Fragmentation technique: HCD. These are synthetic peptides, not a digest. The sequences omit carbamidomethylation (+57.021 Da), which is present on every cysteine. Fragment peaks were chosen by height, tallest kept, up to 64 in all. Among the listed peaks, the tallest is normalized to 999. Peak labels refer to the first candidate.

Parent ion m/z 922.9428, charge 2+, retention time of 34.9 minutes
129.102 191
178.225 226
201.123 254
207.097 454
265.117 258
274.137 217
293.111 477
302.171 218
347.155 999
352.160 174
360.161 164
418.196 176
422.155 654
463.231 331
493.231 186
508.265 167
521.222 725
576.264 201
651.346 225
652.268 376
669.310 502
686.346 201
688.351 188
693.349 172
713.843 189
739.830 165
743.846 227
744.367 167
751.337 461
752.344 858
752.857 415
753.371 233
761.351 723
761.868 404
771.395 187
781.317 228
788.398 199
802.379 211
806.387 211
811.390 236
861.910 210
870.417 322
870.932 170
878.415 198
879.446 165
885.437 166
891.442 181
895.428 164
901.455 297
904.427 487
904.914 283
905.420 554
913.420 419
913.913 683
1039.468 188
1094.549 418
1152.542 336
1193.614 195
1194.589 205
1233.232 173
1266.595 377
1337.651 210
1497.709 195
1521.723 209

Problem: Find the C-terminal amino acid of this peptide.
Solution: It is serine (S).

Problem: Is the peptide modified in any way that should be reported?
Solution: No, none.

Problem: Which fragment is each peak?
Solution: y2 +TS 207.10 | y5 +TTV 508.27 | y7 +NA 693.35 | y10 +KCI 1094.55 | y11 +V 1193.61 | b2 +YE 293.11 | b3 +E 422.16 | b4 +V 521.22 | b5 +M 652.27 | b6 +V 751.34 | b8 +KC 1039.47 | b9 +I 1152.54 | b10 +N 1266.60 | b11++ +A 669.31 | b15++ 870.42 | b13-H2O 1521.72 | b13-H2O++ 761.35 | b14-NH3++ 811.39 | b15-NH3++ 861.91 | a2 265.12 | a4 493.23 | ATT internal 274.14 | TTV internal 302.17 | EVM internal 360.16

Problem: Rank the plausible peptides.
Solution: YEEVMVKCINATTVTS, firm

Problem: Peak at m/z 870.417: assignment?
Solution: m/z 870.417 represents b15++, namely the first 15 residues (YEEVMVKCINATTVT), charge 2+.